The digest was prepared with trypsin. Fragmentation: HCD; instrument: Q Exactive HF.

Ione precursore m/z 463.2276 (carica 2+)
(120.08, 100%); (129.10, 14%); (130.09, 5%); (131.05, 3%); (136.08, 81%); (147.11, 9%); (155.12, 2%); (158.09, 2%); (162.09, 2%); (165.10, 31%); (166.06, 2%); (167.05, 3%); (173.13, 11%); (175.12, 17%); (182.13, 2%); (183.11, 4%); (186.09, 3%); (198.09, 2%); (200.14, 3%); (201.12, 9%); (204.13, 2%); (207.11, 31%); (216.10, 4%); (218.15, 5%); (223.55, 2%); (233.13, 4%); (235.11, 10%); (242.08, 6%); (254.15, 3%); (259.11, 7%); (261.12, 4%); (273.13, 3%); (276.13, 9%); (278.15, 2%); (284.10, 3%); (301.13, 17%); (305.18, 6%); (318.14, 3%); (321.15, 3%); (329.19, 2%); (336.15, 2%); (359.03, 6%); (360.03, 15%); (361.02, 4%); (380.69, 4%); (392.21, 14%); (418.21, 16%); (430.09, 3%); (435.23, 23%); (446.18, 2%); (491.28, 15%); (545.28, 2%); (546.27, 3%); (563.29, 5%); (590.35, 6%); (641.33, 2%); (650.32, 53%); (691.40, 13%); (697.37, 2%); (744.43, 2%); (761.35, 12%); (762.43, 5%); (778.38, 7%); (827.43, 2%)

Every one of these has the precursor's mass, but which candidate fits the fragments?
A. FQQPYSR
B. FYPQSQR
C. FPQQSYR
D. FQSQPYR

(D)
Looking at matched b and y ions, we get 4 for A, 2 for B, 2 for C and 6 for D.

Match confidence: 0.99
Fragment matches: 120.08 [immonium F], 136.08 [immonium Y], 158.09 [y1-17], 175.12 [y1], 198.09 [QS-18 internal], 216.10 [QS internal], 233.13 [PY-28 internal], 259.11 [b2-17], 261.12 [PY internal], 276.13 [b2], 321.15 [y2-17], 380.69 [y6-18(2+)], 418.21 [y3-17], 435.23 [y3], 545.28 [y4-18], 546.27 [y4-17], 563.29 [y4], 650.32 [y5], 761.35 [y6-17], 778.38 [y6]